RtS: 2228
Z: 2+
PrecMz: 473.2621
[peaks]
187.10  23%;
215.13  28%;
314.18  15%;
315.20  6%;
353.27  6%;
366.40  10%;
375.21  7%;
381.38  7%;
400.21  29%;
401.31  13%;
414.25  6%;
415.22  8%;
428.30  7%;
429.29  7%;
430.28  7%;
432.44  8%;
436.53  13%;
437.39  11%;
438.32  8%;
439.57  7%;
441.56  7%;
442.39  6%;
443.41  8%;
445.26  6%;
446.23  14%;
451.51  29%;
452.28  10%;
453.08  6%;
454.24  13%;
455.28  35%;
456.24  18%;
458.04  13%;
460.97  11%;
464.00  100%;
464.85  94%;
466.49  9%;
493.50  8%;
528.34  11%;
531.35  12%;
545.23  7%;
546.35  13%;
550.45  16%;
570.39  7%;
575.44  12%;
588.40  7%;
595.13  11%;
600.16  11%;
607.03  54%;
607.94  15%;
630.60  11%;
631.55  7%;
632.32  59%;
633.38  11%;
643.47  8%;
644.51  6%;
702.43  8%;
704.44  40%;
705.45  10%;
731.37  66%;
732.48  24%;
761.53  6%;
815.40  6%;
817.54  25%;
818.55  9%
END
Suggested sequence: TLVTMPQR, 98%
PTMs: none | Precursor error: -1.8 ppm | Share of listed intensity explained: 38% | Cleavages seen: 5 of 7 | Protein match: Glutamate 2,3-aminomutase (eam, Q185C5) | Protein positions: 242-249 | Residues whose order the peaks leave open: T1-L2, Q7-R8
Annotated peaks: 400.21: y3+ +PQR | 531.35: y4+ +M | 632.32: y5+ +T | 731.37: y6+ +V | 366.40: y6++ | 215.13: b2+ +TL | 314.18: b3+ +V | 415.22: b4+ +T | 546.35: b5+ +M | 643.47: b6+ +P | 528.34: b5-H2O+ | 187.10: a2+ | 464.00: parent-H2O++ | 633.38: y5+ isotope | 732.48: y6+ isotope

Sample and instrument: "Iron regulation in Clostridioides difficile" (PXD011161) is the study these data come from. organism=Clostridioides difficile 050-P50-2011. The sample: material: cells (cytoplasmic proteome); genotype: wild type; treatment: low iron; dose: 0.2 µM iron; time: exponential growth phase; medium: Clostridium difficile minimal medium (CDMM). Digestion of the proteins employed trypsin. Instrument: LTQ Orbitrap Elite; fragmentation: CID. Fragment tolerance: 0.5 m/z.